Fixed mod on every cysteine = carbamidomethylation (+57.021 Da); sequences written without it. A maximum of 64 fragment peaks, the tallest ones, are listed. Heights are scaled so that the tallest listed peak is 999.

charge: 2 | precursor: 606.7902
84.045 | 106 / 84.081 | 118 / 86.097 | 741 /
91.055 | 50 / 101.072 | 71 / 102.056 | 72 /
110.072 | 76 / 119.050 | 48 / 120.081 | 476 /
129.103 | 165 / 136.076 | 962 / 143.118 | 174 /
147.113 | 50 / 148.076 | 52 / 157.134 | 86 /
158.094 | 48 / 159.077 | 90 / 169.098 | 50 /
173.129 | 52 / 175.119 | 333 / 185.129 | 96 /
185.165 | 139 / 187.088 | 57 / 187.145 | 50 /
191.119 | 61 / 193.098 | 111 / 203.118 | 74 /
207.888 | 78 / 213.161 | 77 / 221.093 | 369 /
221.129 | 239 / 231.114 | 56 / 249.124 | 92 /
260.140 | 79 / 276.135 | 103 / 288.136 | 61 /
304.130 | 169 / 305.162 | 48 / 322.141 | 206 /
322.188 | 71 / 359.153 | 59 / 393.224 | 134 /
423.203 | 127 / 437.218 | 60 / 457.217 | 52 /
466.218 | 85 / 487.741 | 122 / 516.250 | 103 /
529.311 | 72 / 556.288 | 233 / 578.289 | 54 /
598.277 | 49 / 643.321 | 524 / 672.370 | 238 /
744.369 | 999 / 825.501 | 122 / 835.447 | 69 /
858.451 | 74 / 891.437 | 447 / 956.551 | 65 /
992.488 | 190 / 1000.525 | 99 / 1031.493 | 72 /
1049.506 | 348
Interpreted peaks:
| m/z | ion |
|---|---|
| 175.12 | y1 |
| 322.19 | y2 |
| 393.22 | y3 |
| 556.29 | y4 |
| 643.32 | y5 |
| 744.37 | y6 |
| 891.44 | y7 |
| 992.49 | y8 |
| 1049.51 | y9 |
| 221.09 | b2 |
| 322.14 | b3 |
| 158.09 | y1-17 |
| 305.16 | y2-17 |
| 437.22 | y7-18^2 |
| 487.74 | y8-18^2 |
| 1031.49 | y9-18 |
| 516.25 | y9-18^2 |
| 304.13 | b3-18 |
| 193.10 | a2 |
| 598.28 | precursor-17^2 |
| 159.08 | internal GT |
| 221.13 | internal TF-28 |
| 231.11 | internal TF-18 |
| 249.12 | internal TF |
| 120.08 | Imm-F |
| 136.08 | Imm-Y |
Rank 1: YGTFTSYAFR
Reliability: high, 99%
Close rivals: n/a
Molecular formula: C58H77N13O16; Theoretical neutral mass: 1211.5611 Da; Intensity explained: 63%; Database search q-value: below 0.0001; Residues whose order the peaks leave open: none

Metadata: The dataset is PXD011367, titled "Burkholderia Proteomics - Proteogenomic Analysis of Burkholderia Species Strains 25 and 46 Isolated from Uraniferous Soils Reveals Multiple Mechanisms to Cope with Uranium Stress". The sample was prepared from Burkholderia sp. H5.7(2011). Experimental condition: strain: SRS-46; genome: SAMN08567954; material: cells; treatment: untreated (no uranium); dose: 0 µM uranium; time: 1 day; medium: 4 M medium with 0.04% yeast extract. The peptides come from proteins digested with trypsin. The instrument was Q Exactive.